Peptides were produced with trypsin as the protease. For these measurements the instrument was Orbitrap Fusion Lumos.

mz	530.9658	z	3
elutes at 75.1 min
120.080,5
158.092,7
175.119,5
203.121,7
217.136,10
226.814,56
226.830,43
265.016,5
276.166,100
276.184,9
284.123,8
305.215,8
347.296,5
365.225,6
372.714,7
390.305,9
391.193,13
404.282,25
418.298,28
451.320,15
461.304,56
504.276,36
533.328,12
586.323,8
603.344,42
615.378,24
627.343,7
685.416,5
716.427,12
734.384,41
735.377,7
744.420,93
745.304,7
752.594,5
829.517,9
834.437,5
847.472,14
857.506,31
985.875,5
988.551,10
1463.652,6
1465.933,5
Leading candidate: (+304.21)-VGPGELMVIDTR
P(correct): 0.99
Modified residues: a TMTpro tag on the N-terminus
Molecular formula: C63[13C]7H120N16[15N]2O21S
Explained intensity: 66%
Cleavages seen: 10 of 11
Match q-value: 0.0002
Neutral mass: 1589.876 Da
Residues whose order the peaks leave open: P3-G4
Annotated peaks: y1 +R at 175.12 | y2 +T at 276.17 | y3 +D at 391.19 | y4 +I at 504.28 | y5 +V at 603.34 | y6 +M at 734.38 | y7 +L at 847.47 | b1 +(+304.21)-V at 404.28 | b2 +G at 461.30 | b4 +PG at 615.38 | b5 +E at 744.42 | b6 +L at 857.51 | b7 +M at 988.55 | y1-NH3 at 158.09 | y5-NH3 at 586.32 | a5 at 716.43 | PGE internal at 284.12 | intact tag at 305.22